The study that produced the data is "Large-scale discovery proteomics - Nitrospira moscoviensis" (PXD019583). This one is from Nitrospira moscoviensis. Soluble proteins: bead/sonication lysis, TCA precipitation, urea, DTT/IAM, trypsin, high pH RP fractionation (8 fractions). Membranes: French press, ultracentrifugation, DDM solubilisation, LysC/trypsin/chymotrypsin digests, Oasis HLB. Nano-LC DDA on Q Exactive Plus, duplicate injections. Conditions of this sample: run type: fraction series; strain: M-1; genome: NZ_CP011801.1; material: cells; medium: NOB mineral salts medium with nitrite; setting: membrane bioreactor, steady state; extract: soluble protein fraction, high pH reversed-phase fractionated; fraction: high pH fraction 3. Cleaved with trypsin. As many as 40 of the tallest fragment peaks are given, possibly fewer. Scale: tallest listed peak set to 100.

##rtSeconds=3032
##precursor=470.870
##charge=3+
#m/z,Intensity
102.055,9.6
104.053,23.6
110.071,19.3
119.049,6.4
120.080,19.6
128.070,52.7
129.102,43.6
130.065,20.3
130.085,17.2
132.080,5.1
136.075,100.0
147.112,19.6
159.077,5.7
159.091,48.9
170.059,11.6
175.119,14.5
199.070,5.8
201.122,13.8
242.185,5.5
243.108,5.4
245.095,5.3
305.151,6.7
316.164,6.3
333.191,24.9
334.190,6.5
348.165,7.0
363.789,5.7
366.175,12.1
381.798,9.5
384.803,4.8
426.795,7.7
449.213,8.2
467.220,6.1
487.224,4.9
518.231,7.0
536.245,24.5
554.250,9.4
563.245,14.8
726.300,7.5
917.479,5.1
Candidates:
  DIHTSMYDDWK | high, 99%
Molecular formula: C62H87N15O21S; Share of listed intensity explained: 64%; Bonds covered: 7 of 10; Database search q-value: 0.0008; Source protein: 2-dehydropantoate 2-reductase (NITMOv2_2466, A0A0K2GDD7); Species: Nitrospira moscoviensis; Neutral mass: 1409.588 Da; Order not shown by the fragments: D1-H3
Matched peaks: imm(M) (104.05), imm(H) (110.07), y1-H2O (129.10), y1-NH3 (130.09), imm(Y) (136.08), y1 (147.11), imm(W) (159.09), a2 (201.12), y2-NH3 (316.16), y2 (333.19), b3-H2O (348.17), b3 (366.18), b4-H2O (449.21), b4 (467.22), b5-H2O (536.25), b5 (554.25), y4 (563.25), y5 (726.30)